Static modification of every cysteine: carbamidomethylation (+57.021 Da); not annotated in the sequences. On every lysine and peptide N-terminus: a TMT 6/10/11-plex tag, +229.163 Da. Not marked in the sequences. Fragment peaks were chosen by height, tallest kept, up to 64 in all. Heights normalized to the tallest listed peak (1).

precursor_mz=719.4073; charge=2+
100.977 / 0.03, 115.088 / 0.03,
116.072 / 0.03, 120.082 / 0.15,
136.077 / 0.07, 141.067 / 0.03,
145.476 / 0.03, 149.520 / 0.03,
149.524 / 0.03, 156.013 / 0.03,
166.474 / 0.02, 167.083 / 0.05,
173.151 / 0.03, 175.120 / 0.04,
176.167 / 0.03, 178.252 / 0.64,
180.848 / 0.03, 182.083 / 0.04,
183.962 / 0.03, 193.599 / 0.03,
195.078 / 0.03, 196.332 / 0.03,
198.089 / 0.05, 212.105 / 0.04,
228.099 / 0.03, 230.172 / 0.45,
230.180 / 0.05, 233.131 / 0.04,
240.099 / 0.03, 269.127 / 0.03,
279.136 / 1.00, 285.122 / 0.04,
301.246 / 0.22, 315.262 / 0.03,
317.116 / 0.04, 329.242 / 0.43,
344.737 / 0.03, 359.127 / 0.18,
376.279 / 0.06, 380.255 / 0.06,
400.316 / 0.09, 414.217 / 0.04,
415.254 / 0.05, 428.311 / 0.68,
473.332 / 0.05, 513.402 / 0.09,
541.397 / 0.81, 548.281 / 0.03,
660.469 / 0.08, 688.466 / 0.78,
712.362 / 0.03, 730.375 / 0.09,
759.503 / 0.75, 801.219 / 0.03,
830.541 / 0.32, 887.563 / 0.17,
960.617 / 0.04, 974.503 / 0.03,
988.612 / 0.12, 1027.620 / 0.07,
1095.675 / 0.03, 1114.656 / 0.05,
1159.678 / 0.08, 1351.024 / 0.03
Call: VVIFAAGTGNPY
Assignment confidence: very high
Modified residues: only the fixed ones; Molecular formula: C65[13C]4H105N14[15N]O18; Theoretical neutral mass: 1436.7867 Da; Precursor mass error: +9.3 ppm; Intensity explained: 74%; Backbone bonds with an ion: 10 of 11; Source protein: Uridylate kinase (pyrH, Q24UF9); Protein positions: 128-139; Protein's organism: Desulfitobacterium hafniense; Measured neutral mass: 1436.800 Da; Stretches of unproven order: G9-N10
Fragment assignments: {"immonium F": 120.082, "immonium Y": 136.077, "y1": 182.083, "int. NP": 212.105, "whole tag": 230.172, "int. GNP": 269.127, "y2": 279.136, "a1": 301.246, "b1": 329.242, "a2": 400.316, "b2": 428.311, "a3": 513.402, "b3": 541.397, "a4": 660.469, "b4": 688.466, "b5": 759.503, "b6": 830.541, "b7": 887.563, "a8": 960.617, "b8": 988.612, "b9-H2O": 1027.620, "b10": 1159.678}

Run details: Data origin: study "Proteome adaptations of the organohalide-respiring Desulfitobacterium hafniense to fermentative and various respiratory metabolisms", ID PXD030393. The sample was obtained from Desulfitobacterium hafniense DCB-2. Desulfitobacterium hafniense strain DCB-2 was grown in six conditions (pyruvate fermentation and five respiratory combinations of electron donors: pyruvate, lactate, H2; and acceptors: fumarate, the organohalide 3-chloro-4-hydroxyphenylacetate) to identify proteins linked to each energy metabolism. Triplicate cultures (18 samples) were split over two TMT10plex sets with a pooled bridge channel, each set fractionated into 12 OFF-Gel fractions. Sample details: strain: DCB-2; material: cells; extract: OFF-Gel peptide fraction; fraction: 07. The digestion used trypsin. Fragment spectra were generated by HCD and measured on Orbitrap Fusion Lumos.